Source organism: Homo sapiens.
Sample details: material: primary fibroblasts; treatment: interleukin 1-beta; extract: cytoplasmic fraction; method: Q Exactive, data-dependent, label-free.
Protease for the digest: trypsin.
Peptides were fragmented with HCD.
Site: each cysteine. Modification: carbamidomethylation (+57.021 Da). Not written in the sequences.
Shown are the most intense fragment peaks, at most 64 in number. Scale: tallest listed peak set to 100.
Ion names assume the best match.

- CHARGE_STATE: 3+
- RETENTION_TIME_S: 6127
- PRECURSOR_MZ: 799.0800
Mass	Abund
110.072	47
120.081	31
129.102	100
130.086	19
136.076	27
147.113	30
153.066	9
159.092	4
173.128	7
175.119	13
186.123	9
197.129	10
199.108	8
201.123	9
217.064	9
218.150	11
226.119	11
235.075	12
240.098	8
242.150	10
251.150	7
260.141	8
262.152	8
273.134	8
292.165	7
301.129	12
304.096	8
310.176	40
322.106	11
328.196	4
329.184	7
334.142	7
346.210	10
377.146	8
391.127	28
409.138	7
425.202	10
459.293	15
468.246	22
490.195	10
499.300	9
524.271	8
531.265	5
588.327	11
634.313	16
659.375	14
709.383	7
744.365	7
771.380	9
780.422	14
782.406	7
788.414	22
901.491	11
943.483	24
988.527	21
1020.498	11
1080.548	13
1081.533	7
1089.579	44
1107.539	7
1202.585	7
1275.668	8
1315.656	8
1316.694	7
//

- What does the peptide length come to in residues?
  20 residues long.

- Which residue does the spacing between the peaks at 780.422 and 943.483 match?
  Taking the difference yields 163.061, in agreement with tyrosine (Y), residue mass 163.063.

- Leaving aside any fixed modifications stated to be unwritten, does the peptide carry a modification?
  Yes, this peptide carries cyclisation to pyroglutamate on the N-terminus.

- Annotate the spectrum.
  147.113 (y_1 +K); 310.176 (y_2 +Y); 425.202 (y_3 +D); 524.271 (y_4 +V); 709.383 (y_6 +GK); 780.422 (y_7 +A); 943.483 (y_8 +Y); 1080.548 (y_9 +H); 468.246 (b_4); 782.406 (b_7 +KAD); 1202.585 (b_10 +FCI); 1315.656 (b_11 +I); 129.102 (y_1-H2O); 130.086 (y_1-NH3); 292.165 (y_2-H2O); 197.129 (a_2); 334.142 (int(ADF)); 110.072 (imm. H); 120.081 (imm. F); 136.076 (imm. Y)

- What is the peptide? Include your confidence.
  [Gln->pyro-Glu]-QLKDKADFCIIHYAGKVDYK (confidence 90%)

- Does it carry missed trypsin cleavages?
  The chain stayed uncut after K3, K5 and K16, which makes 3.

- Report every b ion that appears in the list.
  b4, b7, b10 and b11.

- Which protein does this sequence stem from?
  Myosin-10 (MYH10, P35580), residues 568 to 587 (shared; other genes: 1).

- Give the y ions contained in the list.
  y1, y2, y3, y4, y6, y7, y8 and y9.